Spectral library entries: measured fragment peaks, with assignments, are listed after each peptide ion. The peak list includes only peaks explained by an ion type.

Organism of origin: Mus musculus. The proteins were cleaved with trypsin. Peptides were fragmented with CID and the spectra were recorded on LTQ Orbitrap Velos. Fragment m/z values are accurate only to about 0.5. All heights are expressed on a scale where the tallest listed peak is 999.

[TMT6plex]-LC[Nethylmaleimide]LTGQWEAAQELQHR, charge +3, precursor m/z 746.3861
312.22 [84] "y2",
440.34 [250] "y3",
441.20 [87] "y3 M+1",
476.77 [135] "y8++",
553.32 [255] "y4",
634.54 [263] "y10++ or b8-H2O++",
643.52 [226] "b8++",
665.30 [85] "y5-NH3",
678.98 [316] "b9++",
682.34 [316] "y5",
683.34 [101] "y5 M+1",
684.41 [103] "b3",
714.41 [233] "b10++",
740.46 [125] "precursor-H2O+++",
785.47 [276] "b4",
793.36 [110] "y6-NH3",
810.41 [426] "y6",
811.46 [112] "y6 M+1",
824.76 [79] "y14-H2O++",
842.71 [395] "b12++",
881.42 [359] "y7",
882.45 [102] "y7 M+1",
947.90 [81] "y15++",
952.49 [421] "y8",
953.66 [120] "y8 M+1",
963.67 [144] "b14++",
970.47 [999] "b6",
971.55 [220] "b6 M+1",
1032.02 [180] "b15++",
1081.49 [254] "y9",
1156.54 [233] "b7",
1285.59 [182] "b8",
1356.63 [167] "b9",
1427.66 [99] "b10"
Assignment confidence: high

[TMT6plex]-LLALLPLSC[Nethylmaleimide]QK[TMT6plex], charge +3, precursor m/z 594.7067
376.27 [549] "y1",
410.35 [113] "y4++",
425.95 [190] "b6++",
482.36 [141] "b7++",
504.43 [272] "y2",
505.48 [40] "y2 M+1",
515.46 [999] "y6++",
526.03 [154] "b8++",
572.00 [58] "y7++",
631.02 [126] "b9-H2O++",
640.41 [199] "b4",
641.41 [36] "b4 M+1",
704.16 [83] "b10++",
732.40 [183] "y3",
733.41 [54] "y3 M+1",
753.58 [869] "b5",
754.54 [183] "b5 M+1",
819.41 [148] "y4",
963.55 [158] "b7",
1029.49 [72] "y6",
1050.68 [46] "b8"
Assignment confidence: high